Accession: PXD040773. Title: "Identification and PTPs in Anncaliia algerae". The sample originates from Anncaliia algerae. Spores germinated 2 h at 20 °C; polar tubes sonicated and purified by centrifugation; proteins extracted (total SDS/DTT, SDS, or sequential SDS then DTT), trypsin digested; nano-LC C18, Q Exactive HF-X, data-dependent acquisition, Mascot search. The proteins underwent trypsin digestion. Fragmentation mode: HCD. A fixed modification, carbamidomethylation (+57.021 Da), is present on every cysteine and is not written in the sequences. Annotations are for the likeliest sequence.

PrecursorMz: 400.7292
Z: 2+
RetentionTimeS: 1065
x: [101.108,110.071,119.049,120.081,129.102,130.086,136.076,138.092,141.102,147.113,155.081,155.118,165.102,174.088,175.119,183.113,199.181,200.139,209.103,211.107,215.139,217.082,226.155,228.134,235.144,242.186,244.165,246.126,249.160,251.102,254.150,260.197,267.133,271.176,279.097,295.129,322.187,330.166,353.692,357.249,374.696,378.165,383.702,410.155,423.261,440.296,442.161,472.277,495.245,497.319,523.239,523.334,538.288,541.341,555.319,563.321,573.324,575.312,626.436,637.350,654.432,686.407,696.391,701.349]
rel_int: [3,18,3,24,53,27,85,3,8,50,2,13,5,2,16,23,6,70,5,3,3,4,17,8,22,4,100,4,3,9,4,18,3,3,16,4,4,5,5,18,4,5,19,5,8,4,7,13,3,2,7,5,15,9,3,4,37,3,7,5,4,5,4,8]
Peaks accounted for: 101.108 immonium K, 129.102 y1-H2O, 130.086 y1-NH3, 147.113 y1, 200.139 a2, 211.107 b2-NH3, 226.155 y2-H2O, 228.134 b2, 244.165 y2, 330.166 int(LTD), 357.249 y3, 472.277 y4, 555.319 y5-H2O, 573.324 y5, 686.407 y6
Best hit: NLTDLPK (99%)
Chemical formula: C35H61N9O12; Theoretical neutral mass: 799.4440 Da; Mass error: -0.2 ppm; Share of listed intensity explained: 48%; Source protein: Elongation factor 2 (H312_02739, A0A059EXU3); Measured neutral mass: 799.444 Da; Order not shown by the fragments: none